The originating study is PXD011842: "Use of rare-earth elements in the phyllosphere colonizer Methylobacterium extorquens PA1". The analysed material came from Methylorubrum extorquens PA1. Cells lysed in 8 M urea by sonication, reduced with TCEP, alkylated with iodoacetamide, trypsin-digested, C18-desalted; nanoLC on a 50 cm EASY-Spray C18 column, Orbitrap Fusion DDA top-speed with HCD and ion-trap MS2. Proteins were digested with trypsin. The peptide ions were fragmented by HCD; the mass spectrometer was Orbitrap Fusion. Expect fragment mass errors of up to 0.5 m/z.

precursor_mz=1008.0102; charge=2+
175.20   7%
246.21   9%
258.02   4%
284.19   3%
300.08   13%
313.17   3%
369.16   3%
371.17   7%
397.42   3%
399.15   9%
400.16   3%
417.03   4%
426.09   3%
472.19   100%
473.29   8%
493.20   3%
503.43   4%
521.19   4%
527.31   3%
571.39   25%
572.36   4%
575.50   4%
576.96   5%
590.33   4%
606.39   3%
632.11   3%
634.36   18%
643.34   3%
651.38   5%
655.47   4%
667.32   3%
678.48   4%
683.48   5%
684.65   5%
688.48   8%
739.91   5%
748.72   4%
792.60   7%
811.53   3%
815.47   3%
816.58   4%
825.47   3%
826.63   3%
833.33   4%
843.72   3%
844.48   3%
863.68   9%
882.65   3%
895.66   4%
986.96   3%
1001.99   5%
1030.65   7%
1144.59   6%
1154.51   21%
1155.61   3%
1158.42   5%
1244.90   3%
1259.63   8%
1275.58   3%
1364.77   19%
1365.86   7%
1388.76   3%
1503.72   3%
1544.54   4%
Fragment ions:
175.20 → y1
246.21 → y2
472.19 → y4
571.39 → y5
815.47 → y7
1030.65 → y9
1259.63 → y12
1388.76 → y13
1503.72 → y14
300.08 → b3
399.15 → b4
667.32 → y6-NH3
371.17 → a4
400.16 → b4 13C
473.29 → y4 13C
572.36 → y5 13C
Interpretation: AIDVIDETGASQMLVPEAR
Posterior probability: 0.99
Cleavages seen: 11 of 18; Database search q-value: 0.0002; Protein's organism: Methylorubrum extorquens; Neutral mass: 2014.006 Da; Order not shown by the fragments: A1-D3, T8-A10, S11-Q12, M13-L14, P16-E17